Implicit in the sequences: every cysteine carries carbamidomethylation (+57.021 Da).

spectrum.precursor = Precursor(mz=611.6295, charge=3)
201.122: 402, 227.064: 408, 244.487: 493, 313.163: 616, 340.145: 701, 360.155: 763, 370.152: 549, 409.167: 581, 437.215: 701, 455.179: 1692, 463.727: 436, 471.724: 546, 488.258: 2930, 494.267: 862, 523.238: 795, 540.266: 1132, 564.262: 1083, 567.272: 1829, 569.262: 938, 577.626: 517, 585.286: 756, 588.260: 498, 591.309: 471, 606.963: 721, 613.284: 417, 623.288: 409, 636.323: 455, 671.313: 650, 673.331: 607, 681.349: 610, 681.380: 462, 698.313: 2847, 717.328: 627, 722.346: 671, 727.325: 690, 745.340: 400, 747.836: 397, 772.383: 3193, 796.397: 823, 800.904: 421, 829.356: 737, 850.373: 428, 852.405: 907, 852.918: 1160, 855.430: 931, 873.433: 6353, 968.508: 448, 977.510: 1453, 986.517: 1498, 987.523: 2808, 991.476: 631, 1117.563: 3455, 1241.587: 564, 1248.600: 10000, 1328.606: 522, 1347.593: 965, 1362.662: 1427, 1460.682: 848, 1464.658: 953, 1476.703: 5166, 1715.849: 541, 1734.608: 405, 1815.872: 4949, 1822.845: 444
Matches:
1. QDLDIMMLTFHHFGK | secure
Elemental formula: C83H125N21O22S2 | Theoretical neutral mass: 1831.8749 Da | Matched intensity: 62% | Observed mass: 1831.867 Da
Peak labels: 488.258 is y4, 313.163 is y5^2 +H, 772.383 is y6 +F, 873.433 is y7 +T, 437.215 is y7^2, 986.517 is y8 +L, 1117.563 is y9 +M, 1248.600 is y10 +M, 681.349 is y11^2 +I, 1476.703 is y12 +D, 852.918 is y14^2 +DL, 585.286 is b5, 673.331 is b11^2, 855.430 is y7-H2O, 968.508 is y8-H2O, 227.064 is b2-NH3, 340.145 is b3-NH3, 455.179 is b4-NH3, 567.272 is b5-H2O, 698.313 is b6-H2O, 829.356 is b7-H2O, 1328.606 is b11-NH3, 1464.658 is b12-H2O, 360.155 is DIM internal, 523.238 is TFHH internal, 569.262 is FHHF internal

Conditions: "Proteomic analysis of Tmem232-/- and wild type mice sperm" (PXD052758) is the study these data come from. Organism of origin: Mus musculus. Conditions of this sample: material: sperm from caudal epididymis; time: 8 weeks old; multiplexed genotypes: Tmem232 knockout and wild type. Proteins were cut into peptides with trypsin. The data come from timsTOF Pro. Where isotope peaks gave a fragment's charge, it was converted to its singly charged m/z.